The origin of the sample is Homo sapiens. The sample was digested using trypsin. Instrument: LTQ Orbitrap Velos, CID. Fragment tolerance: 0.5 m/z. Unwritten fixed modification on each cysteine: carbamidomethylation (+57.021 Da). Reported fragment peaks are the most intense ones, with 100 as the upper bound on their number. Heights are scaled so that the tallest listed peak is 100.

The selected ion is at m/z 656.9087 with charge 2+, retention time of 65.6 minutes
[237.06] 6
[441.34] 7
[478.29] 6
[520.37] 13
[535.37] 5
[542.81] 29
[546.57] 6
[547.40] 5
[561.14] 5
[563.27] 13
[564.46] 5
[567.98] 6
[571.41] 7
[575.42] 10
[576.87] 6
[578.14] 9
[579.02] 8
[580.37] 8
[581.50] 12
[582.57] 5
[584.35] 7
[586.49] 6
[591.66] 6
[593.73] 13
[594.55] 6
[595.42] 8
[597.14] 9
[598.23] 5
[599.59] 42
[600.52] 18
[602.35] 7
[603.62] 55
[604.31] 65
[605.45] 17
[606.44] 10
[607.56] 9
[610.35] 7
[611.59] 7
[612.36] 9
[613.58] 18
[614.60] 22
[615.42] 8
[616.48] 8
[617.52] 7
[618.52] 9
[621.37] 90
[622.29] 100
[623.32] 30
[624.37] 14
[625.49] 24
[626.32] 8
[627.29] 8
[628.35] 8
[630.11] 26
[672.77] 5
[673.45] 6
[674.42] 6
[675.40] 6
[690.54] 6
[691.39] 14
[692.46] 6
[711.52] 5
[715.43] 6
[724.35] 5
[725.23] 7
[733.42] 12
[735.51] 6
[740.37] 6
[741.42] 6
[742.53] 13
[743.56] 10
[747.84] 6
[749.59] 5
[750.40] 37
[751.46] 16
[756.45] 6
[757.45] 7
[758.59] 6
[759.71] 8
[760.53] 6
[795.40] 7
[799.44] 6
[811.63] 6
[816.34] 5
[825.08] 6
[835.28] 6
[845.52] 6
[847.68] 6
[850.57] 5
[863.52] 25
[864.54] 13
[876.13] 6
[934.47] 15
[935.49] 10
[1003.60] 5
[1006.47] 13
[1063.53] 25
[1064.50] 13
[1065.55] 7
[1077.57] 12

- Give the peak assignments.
  - y5, 622.29
- y6, 750.40
- y7, 863.52
- y8, 934.47
- y9, 1063.53
- b5, 563.27
- b6, 691.39
- b6-H2O, 673.45
- b6-NH3, 674.42
- b5 iso1, 564.46
- y5 iso1, 623.32
- b6 iso1, 692.46
- y6 iso1, 751.46
- y7 iso1, 864.54
- y8 iso1, 935.49
- y9 iso1, 1064.50

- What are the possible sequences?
  LK[Label:13C(6)15N(2)]EALQPLINR[Label:13C(6)15N(4)] [99%]

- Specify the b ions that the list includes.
  b5 and b6.